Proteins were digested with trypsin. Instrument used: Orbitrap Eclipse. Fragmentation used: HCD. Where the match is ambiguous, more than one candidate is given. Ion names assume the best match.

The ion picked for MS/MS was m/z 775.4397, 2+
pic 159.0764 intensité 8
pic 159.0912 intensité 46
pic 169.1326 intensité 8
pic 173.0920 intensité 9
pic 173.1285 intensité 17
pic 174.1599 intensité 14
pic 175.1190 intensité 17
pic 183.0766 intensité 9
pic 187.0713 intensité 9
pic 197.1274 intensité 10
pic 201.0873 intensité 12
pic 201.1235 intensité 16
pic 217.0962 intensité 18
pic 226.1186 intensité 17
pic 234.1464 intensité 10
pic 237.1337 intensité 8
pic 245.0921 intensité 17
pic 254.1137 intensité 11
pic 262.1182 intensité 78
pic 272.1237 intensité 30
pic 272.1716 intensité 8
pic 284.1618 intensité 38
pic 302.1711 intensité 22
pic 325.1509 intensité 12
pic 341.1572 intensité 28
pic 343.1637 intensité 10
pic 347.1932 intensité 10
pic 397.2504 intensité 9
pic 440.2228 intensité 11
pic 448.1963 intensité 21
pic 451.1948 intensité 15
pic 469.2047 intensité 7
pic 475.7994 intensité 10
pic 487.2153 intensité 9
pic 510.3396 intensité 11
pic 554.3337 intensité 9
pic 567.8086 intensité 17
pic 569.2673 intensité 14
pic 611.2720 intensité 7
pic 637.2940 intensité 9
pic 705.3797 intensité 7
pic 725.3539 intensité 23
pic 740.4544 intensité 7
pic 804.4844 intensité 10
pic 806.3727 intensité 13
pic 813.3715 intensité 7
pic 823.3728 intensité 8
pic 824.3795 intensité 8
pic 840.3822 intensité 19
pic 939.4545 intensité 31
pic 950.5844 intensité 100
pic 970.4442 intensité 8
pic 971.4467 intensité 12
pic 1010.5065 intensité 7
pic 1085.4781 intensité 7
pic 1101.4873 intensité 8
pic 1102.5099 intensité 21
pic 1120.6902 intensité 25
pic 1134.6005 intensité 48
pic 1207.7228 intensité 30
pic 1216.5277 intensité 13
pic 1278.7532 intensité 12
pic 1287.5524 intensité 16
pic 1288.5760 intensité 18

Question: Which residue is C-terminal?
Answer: It is lysine (K).

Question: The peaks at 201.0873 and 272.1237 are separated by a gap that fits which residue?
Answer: The step is 71.0364; alanine (A) has residue mass 71.0371 and matches it.

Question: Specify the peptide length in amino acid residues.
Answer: The peptide is 15 residues long.

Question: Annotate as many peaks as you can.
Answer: 397.2504 = y3 +IHK; 510.3396 = y4 +I; 740.4544 = y6 +MV; 950.5844 = y8 +PL; 475.7994 = y8 2+; 1120.6902 = y10 +GL; 1207.7228 = y11 +S; 1278.7532 = y12 +A; 201.0873 = b2 +EA; 272.1237 = b3 +A; 343.1637 = b4 +A; 487.2153 = b6 +SG; 183.0766 = b2-H2O; 254.1137 = b3-H2O; 325.1509 = b4-H2O; 469.2047 = b6-H2O; 173.0920 = a2; 554.3337 = internal-PLMVI

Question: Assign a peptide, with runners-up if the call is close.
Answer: EAAASGLPLMVIIHK (99%)